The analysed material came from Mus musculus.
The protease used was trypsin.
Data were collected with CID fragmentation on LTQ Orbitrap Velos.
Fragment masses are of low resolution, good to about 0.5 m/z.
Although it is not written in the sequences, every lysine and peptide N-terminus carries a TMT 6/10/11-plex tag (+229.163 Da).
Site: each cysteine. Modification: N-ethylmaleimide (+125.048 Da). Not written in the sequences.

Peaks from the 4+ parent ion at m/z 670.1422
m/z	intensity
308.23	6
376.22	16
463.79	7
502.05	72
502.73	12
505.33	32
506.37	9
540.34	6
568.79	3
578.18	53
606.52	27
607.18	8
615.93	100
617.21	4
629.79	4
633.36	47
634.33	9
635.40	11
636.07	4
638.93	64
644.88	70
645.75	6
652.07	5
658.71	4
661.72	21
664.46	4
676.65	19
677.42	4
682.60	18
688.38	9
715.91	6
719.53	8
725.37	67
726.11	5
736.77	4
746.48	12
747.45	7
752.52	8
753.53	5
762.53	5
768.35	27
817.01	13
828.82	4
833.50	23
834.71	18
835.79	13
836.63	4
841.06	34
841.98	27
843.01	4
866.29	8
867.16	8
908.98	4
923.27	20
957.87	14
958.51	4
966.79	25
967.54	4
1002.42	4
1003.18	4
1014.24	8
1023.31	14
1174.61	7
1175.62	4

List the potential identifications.
1) SKPMKEDNNLSLQEK: 0.99

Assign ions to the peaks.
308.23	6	n/a
376.22	16	y1
463.79	7	n/a
502.05	72	b7^3
502.73	12	n/a
505.33	32	y2
506.37	9	y2+i
540.34	6	n/a
568.79	3	n/a
578.18	53	b9^3
606.52	27	n/a
607.18	8	n/a
615.93	100	b10^3
617.21	4	n/a
629.79	4	n/a
633.36	47	y3
634.33	9	y3+i
635.40	11	n/a
636.07	4	n/a
638.93	64	n/a
644.88	70	b11^3
645.75	6	n/a
652.07	5	n/a
658.71	4	n/a
661.72	21	n/a
664.46	4	n/a
676.65	19	n/a
677.42	4	n/a
682.60	18	b12^3
688.38	9	n/a
715.91	6	n/a
719.53	8	n/a
725.37	67	b13^3
726.11	5	n/a
736.77	4	n/a
746.48	12	y4
747.45	7	y4+i
752.52	8	b7^2
753.53	5	n/a
762.53	5	n/a
768.35	27	b14^3
817.01	13	n/a
828.82	4	n/a
833.50	23	y5
834.71	18	n/a
835.79	13	n/a
836.63	4	n/a
841.06	34	n/a
841.98	27	n/a
843.01	4	n/a
866.29	8	n/a
867.16	8	n/a
908.98	4	n/a
923.27	20	b10^2
957.87	14	n/a
958.51	4	n/a
966.79	25	b11^2
967.54	4	n/a
1002.42	4	n/a
1003.18	4	n/a
1014.24	8	n/a
1023.31	14	b12^2
1174.61	7	y8
1175.62	4	y8+i